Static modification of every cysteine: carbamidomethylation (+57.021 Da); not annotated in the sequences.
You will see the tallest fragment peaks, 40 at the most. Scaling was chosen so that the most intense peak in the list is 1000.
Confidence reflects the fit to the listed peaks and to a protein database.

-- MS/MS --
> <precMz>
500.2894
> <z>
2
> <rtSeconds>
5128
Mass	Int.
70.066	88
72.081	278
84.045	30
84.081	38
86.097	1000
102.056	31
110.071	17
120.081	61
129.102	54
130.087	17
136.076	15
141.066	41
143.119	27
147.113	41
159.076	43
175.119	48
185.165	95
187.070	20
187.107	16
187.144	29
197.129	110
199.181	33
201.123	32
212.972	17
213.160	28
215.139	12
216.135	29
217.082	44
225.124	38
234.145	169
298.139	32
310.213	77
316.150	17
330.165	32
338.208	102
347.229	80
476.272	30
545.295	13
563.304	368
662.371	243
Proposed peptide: [Gln->pyro-Glu]-QLIVSELSK
Posterior probability: 0.99
Modifications: cyclisation to pyroglutamate on the N-terminus; Molecular formula: C45H78N10O15; Theoretical neutral mass: 998.5648 Da; Matched intensity: 87%; Cleavages seen: 7 of 8; Precursor neutral mass: 998.564 Da; Stretches of unproven order: Q1-L2
Matched peaks: 86.097 (L/I immonium), 563.304 (y5), 72.081 (V immonium), 662.371 (y6), 234.145 (y2), 197.129 (a2), 338.208 (b3), 185.165 (internal IV-CO), 347.229 (y3), 310.213 (a3), 129.102 (y1-H2O), 217.082 (internal SE), 147.113 (y1), 84.081 (K-NH3 immonium), 225.124 (b2), 298.139 (internal VSE-H2O), 330.165 (internal SEL), 201.123 (internal LS), 102.056 (E immonium), 476.272 (y4), 84.045 (a1), 216.135 (y2-H2O), 213.160 (internal IV), 316.150 (internal VSE), 130.087 (y1-NH3), 187.107 (internal VS), 545.295 (y5-H2O)

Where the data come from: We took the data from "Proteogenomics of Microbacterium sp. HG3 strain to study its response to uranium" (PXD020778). Species: Microbacterium sp. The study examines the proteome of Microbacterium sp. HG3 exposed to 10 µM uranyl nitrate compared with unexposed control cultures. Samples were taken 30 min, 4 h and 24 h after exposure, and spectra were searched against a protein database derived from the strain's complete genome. Sample conditions: strain: HG3. Protein digestion was performed with trypsin. The data come from Q Exactive HF.